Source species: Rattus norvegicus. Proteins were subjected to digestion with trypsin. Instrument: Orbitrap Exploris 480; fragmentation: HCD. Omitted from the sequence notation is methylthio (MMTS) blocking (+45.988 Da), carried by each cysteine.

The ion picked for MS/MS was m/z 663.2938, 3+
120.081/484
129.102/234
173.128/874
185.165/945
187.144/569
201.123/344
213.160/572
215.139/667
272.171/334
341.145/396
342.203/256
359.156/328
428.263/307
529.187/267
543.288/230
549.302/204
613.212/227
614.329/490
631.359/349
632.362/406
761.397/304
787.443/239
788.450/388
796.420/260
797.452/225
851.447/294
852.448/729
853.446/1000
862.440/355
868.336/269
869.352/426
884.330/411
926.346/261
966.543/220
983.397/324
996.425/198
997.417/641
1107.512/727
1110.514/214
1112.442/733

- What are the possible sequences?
  HLCEPGADGAETFADGVPR - very strong, 99%

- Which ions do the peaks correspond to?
  F immonium (120.081); y2 (272.171); internal PGAD (341.145); internal GAET (359.156); y4 (428.263); b4 (529.187); y5 (543.288); y6 (614.329); y7 (761.397); y8 (862.440); y17²⁺ (869.352); b9 (926.346)

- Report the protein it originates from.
  Chromodomain-helicase-DNA-binding protein 5 (Chd5, D3ZD32), residues 1472 to 1490; the same sequence is also encoded elsewhere (other genes: 3).

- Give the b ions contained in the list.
  b4 and b9.

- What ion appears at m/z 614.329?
  The signal at m/z 614.329 corresponds to y6, namely the last 6 residues (ADGVPR), charge 1+.

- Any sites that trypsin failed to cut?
  Zero missed sites.